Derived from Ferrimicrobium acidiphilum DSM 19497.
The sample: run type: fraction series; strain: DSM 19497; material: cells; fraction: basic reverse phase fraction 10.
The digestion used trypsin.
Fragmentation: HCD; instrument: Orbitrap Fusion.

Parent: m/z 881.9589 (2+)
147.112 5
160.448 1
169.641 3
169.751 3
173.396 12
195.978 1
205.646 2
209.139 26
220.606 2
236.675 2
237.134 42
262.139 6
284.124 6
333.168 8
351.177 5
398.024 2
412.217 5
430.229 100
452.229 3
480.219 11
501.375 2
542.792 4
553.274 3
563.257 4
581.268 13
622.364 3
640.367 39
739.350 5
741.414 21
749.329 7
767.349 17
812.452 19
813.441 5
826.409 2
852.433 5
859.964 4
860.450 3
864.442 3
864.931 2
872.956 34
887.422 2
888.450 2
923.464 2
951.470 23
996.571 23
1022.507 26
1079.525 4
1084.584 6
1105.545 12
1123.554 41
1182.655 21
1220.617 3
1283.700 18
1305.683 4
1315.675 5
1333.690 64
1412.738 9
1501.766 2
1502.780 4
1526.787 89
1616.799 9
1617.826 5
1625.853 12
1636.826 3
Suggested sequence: HVNETWLAATPIPADK 99%
Formula: C80H123N21O24 | Precursor error: -1.0 ppm | Share of listed intensity explained: 88% | Bonds covered: 13 of 15 | Protein: Neutral endopeptidase (pepO, A0A0D8FS07) | Taxon: Ferrimicrobium acidiphilum
Matched peaks: 430.229 = y4 | 1526.787 = y14 | 1333.690 = b12 | 237.134 = b2 | 1123.554 = b10 | 640.367 = y6 | 872.956 = p-H2O++ | 209.139 = a2 | 1022.507 = b9 | 996.571 = y10 | 951.470 = b8 | 1182.655 = y11 | 741.414 = y7 | 812.452 = y8 | 1283.700 = y12 | 767.349 = b6 | 581.268 = b5 | 1625.853 = y15 | 1105.545 = b10-H2O | 480.219 = b4 | 1412.738 = y13 | 1616.799 = b15 | 333.168 = b3-H2O | 284.124 = int PAD | 262.139 = y2 | 412.217 = y4-H2O | 147.112 = y1 | 351.177 = b3 | 1315.675 = b12-H2O | 739.350 = a6 | 563.257 = b5-H2O | 1502.780 = b14 iso1 | 1220.617 = b11 | 553.274 = b10-H2O++ | 1501.766 = b14